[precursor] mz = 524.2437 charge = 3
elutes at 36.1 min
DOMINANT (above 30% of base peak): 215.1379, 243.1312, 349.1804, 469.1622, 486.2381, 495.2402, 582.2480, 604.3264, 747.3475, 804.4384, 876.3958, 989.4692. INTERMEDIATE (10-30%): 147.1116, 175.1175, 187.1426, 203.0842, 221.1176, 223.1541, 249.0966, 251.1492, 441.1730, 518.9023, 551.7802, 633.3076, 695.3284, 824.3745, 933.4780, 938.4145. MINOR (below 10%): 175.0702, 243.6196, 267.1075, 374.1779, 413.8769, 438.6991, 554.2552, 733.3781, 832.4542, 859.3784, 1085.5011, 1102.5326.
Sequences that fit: {"DSEHILENFHSSR": "confident, 99%"}
Mods: none | Formula: C66H99N21O24 | Calculated monoisotopic mass: 1569.7172 Da | Precursor mass error: -5.0 ppm | Backbone bonds with an ion: 9 of 12 | Precursor neutral mass: 1569.709 Da | Order not shown by the fragments: D1-E3
Fragment ions: {"175.1175": "y1", "349.1804": "y3", "486.2381": "y4", "243.6196": "y4 2+", "633.3076": "y5", "747.3475": "y6", "374.1779": "y6 2+", "876.3958": "y7", "438.6991": "y7 2+", "989.4692": "y8", "495.2402": "y8 2+", "551.7802": "y9 2+", "413.8769": "y10 3+", "469.1622": "b4", "582.2480": "b5", "695.3284": "b6", "824.3745": "b7", "938.4145": "b8", "175.0702": "a2", "441.1730": "a4", "554.2552": "a5", "215.1379": "internal LE-CO", "223.1541": "internal HI-CO", "243.1312": "internal LE", "249.0966": "internal EH-H2O", "251.1492": "internal HI", "267.1075": "internal EH"}

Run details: Sample from Arabidopsis thaliana. Digested with trypsin.